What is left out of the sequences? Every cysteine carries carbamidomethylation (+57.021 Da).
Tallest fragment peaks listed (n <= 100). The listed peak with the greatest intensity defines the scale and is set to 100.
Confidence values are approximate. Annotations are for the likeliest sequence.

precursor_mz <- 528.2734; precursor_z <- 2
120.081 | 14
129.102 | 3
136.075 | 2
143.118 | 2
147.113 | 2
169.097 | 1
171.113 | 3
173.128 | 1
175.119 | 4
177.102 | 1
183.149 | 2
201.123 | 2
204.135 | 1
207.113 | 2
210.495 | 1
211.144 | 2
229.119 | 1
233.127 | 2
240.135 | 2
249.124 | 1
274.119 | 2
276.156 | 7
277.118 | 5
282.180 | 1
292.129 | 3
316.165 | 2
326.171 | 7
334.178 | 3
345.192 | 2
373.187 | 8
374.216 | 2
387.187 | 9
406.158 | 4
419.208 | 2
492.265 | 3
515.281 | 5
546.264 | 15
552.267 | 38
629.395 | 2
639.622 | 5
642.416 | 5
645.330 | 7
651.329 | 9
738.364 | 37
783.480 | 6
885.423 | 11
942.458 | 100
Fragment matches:
  147.113 y1
  276.156 y2
  552.267 y4
  651.329 y5
  326.171 y5 2+
  738.364 y6
  942.458 y8
  171.113 b2
  129.102 y1-H2O
  387.187 y3-H2O
  143.118 a2
  249.124 FE-CO internal
  274.119 GFS-H2O internal
  277.118 FE internal
  292.129 GFS internal
  316.165 FSV-H2O internal
  334.178 FSV internal
  120.081 imm. F
Call: IGFSVFEEK, secure, 99%
Modified residues: none
Chemical formula: C50H74N10O15
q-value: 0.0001
Protein: eIF-4F 25 kDa subunit (CHLRE_03g199900v5, A8IXR5)
Residues: 182-190
Stretches of unproven order: F6-E7

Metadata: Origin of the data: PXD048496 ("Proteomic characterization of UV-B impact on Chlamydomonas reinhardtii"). Sample from Chlamydomonas reinhardtii. Conditions of this sample: material: cells, membrane-enriched pellet; treatment: UV-B; time: 16 h; medium: High Salt Medium. The proteins were cleaved with trypsin. MS instrument: Q Exactive HF.